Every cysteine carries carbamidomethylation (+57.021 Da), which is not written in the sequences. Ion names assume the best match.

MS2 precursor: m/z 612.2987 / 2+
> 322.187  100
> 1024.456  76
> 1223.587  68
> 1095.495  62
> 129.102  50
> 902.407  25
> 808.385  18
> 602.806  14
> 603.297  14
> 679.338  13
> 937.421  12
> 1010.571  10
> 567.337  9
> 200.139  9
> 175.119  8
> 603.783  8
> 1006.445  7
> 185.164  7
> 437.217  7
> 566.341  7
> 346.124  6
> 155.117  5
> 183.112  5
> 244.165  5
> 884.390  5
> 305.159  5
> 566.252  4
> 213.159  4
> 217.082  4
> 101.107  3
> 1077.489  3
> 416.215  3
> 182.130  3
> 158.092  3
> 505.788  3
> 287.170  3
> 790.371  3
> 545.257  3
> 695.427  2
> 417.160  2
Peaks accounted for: 175.119: y1, 322.187: y2, 437.217: y3, 566.252: y4, 679.338: y5, 808.385: y6, 937.421: y7, 1024.456: y8, 1095.495: y9, 200.139: b2, 287.170: b3, 416.215: b4, 545.257: b5, 902.407: b8, 158.092: y1-NH3, 305.159: y2-NH3, 790.371: y6-H2O, 1006.445: y8-H2O, 1077.489: y9-H2O, 182.130: b2-H2O, 183.112: b2-NH3, 884.390: b8-H2O, 101.107: a1, 603.297: precursor-H2O^2+, 603.783: precursor-NH3^2+, 1223.587: precursor, 217.082: internal SE, 346.124: internal SEE, 417.160: internal ASEE
Sequences that fit:
* KASEEIEDFR | confident
Modifications: none
Calculated monoisotopic mass: 1222.5830 Da
Intensity explained: 81%
Cleavages seen: 9 of 9
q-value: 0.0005
Precursor neutral mass: 1222.583 Da

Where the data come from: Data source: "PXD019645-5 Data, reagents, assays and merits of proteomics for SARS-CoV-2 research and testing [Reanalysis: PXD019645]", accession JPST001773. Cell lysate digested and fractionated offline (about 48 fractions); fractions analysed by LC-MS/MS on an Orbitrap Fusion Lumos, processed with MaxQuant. The protease used was trypsin. The instrument used was Orbitrap Fusion Lumos.